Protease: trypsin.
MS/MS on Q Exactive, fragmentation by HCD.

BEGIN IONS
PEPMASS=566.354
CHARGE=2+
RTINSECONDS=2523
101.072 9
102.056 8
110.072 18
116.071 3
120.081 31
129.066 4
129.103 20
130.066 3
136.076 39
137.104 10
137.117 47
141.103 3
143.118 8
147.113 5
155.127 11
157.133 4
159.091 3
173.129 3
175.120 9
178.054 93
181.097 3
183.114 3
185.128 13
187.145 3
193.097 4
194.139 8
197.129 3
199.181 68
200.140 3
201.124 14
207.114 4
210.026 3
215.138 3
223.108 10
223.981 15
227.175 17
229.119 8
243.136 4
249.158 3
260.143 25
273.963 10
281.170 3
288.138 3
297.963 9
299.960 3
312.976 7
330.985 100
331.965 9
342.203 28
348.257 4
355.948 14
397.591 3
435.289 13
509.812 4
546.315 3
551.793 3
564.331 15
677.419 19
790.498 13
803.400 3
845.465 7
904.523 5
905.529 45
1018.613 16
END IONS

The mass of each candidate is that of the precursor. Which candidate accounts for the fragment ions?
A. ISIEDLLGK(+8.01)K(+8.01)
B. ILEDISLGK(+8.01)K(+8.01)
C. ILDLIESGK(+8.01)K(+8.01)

Pick C, ILDLIESGK(+8.01)K(+8.01).

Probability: 99%
Identified fragments: 102.056 [E immonium]; 137.117 [y1-H2O]; 155.127 [y1]; 199.181 [a2]; 227.175 [b2]; 281.170 [int SGK(+8.01)]; 342.203 [b3]; 348.257 [y3]; 435.289 [y4]; 509.812 [y9^2]; 564.331 [y5]; 677.419 [y6]; 790.498 [y7]; 905.529 [y8]; 1018.613 [y9]